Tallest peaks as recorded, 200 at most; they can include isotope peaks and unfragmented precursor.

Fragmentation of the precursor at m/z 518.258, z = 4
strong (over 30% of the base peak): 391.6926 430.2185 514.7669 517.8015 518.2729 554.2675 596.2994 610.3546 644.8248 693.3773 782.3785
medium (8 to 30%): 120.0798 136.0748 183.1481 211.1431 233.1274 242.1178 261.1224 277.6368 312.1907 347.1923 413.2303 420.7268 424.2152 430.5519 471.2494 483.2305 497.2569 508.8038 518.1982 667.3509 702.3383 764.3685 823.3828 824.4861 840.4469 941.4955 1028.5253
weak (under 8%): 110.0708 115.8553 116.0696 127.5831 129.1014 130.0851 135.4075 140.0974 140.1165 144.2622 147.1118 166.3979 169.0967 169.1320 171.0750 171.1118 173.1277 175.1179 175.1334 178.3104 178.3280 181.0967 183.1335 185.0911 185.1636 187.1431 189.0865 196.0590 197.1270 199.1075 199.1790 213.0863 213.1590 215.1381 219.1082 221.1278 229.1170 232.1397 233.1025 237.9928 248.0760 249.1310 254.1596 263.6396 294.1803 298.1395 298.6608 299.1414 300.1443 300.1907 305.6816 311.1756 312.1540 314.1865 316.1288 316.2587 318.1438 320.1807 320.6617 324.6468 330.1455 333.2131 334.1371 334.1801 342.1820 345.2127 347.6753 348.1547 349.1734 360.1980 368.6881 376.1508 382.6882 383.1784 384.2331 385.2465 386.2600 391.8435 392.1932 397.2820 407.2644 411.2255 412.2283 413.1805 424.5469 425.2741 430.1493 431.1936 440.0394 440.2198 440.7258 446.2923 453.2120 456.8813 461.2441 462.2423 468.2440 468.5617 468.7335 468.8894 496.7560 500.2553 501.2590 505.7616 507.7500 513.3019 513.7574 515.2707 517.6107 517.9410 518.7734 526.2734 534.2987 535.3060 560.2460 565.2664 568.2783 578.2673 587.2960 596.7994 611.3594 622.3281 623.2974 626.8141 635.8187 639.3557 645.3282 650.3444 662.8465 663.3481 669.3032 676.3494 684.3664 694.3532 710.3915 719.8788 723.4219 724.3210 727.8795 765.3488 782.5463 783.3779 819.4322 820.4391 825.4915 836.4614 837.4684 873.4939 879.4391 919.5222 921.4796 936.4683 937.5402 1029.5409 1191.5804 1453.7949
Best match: PRNDALDPYSTFPVHQGR
Posterior probability: 99%
Molecular formula: C91H136N28O28 | Calculated mass: 2069.0079 Da | Intensity explained: 60% | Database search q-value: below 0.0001 | Observed mass: 2069.003 Da | Stretches of unproven order: P1-R2, P13-V14
Fragment ions: 430.2185 (y11^3), 782.3785 (b7), 693.3773 (y6), 644.8248 (y11^2), 514.7669 (y9^2), 554.2675 (b5), 391.6926 (b7^2), 596.2994 (y10^2), 347.1923 (y6^2), 667.3509 (b6), 233.1274 (internal-PY-CO), 497.2569 (y4), 1028.5253 (y9), 420.7268 (y7^2), 483.2305 (b4), 840.4469 (y7), 277.6368 (b5^2), 702.3383 (y12^2), 136.0748 (immonium Y), 242.1178 (b4^2), 430.5519 (y11^3 M+1), 261.1224 (internal-PY), 941.4955 (y8), 120.0798 (immonium F), 471.2494 (y8^2), 764.3685 (b7-H2O), 468.5617 (y12^3), 360.1980 (y3), 645.3282 (y11^2 M+1), 635.8187 (y11-H2O^2), 505.7616 (y9-H2O^2), 348.1547 (internal-PYS), 249.1310 (y4^2), 639.3557 (a6), 783.3779 (b7 M+1), 185.0911 (internal-DP-CO), 1191.5804 (y10), 175.1179 (y1), 334.1801 (b6^2), 440.2198 (b8^2), 515.2707 (y9^2 M+1), 596.7994 (y10^2 M+1), 229.1170 (internal-LD), 587.2960 (y10-H2O^2), 392.1932 (b7^2 M+1), 765.3488 (b7-NH3), 568.2783 (y15^3), 232.1397 (y2), 254.1596 (b2), 462.2423 (internal-PVHQ), 110.0708 (immonium H), 213.0863 (internal-DP), 513.7574 (parent-H2O^4), 383.1784 (b7-NH3^2), 676.3494 (y6-NH3), 197.1270 (internal-PV), 189.0865 (internal-ST), 376.1508 (internal-DPY), 526.2734 (a5), 440.7258 (b8^2 M+1), 565.2664 (b10^2), 171.0750 (internal-ST-H2O), 330.1455 (internal-PYS-H2O), 382.6882 (b7-H2O^2), 169.1320 (internal-PV-CO), 127.5831 (b2^2)

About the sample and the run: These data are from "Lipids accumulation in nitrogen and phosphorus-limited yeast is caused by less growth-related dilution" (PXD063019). Species in the dataset: Yarrowia lipolytica and Rhodotorula toruloides. Digestion: trypsin. MS2 fragmentation method: HCD.